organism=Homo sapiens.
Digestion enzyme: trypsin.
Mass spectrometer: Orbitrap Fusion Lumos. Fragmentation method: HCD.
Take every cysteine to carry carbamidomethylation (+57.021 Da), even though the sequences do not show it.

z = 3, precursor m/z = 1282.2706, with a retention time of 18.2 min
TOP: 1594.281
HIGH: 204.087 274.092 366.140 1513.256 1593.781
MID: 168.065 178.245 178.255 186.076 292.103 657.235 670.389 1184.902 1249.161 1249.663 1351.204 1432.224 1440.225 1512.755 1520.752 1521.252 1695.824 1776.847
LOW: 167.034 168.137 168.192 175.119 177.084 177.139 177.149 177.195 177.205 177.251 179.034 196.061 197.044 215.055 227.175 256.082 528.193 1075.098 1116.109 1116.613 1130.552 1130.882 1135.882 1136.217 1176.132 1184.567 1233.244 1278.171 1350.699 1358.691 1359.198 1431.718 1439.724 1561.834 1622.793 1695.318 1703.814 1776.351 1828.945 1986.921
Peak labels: none
Leading candidate: not identified
Measured neutral mass: 3843.790 Da